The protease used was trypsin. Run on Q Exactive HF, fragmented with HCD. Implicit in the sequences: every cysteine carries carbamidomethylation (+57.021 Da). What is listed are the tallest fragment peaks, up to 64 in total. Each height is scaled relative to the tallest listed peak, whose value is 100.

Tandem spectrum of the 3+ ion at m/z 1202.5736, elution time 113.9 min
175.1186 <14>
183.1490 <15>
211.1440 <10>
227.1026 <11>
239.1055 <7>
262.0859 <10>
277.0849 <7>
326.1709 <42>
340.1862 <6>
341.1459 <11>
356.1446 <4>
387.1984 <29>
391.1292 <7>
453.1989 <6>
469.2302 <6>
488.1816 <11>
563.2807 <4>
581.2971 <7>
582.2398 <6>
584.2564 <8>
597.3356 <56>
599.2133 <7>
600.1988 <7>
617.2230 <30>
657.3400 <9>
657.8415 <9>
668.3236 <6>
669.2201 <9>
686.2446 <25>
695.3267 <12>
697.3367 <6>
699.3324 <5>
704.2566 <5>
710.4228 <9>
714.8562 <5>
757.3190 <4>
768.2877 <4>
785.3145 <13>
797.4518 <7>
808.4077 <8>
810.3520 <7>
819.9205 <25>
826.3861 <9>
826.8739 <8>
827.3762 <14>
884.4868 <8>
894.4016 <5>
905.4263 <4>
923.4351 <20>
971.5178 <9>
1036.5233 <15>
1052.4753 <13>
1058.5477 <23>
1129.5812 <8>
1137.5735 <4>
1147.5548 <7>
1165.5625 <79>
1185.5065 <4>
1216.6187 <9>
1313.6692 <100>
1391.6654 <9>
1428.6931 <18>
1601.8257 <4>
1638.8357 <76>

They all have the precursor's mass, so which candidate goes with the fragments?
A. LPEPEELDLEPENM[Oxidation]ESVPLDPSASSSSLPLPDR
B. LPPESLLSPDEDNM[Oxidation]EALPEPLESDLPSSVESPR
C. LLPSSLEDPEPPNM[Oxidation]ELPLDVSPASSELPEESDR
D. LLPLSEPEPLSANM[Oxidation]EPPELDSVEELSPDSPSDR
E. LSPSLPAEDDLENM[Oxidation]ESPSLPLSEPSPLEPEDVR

A

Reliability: confident
Ions assigned:
175.1186 → y1
387.1984 → y3
597.3356 → y5
710.4228 → y6
797.4518 → y7
884.4868 → y8
971.5178 → y9
1058.5477 → y10
1129.5812 → y11
1216.6187 → y12
1313.6692 → y13
657.3400 → y13²⁺
1428.6931 → y14
714.8562 → y14²⁺
1638.8357 → y16
819.9205 → y16²⁺
211.1440 → b2
340.1862 → b3
695.3267 → b6
808.4077 → b7
923.4351 → b8
1036.5233 → b9
1165.5625 → b10
1391.6654 → b12
905.4263 → b8-H2O
1147.5548 → b10-H2O
183.1490 → a2
1137.5735 → a10
227.1026 → internal PE
262.0859 → internal NM[Oxidation]
277.0849 → internal M[Oxidation]E
326.1709 → internal PLD
341.1459 → internal PEN
356.1446 → internal EPE
391.1292 → internal ENM[Oxidation]
453.1989 → internal PEPE
469.2302 → internal PEEL
488.1816 → internal PENM[Oxidation]
581.2971 → internal PLDPSA
582.2398 → internal PEPEE
584.2564 → internal PEELD
617.2230 → internal PENM[Oxidation]E
697.3367 → internal PEELDL
704.2566 → internal PENM[Oxidation]ES
657.8415 → y13²⁺ M+1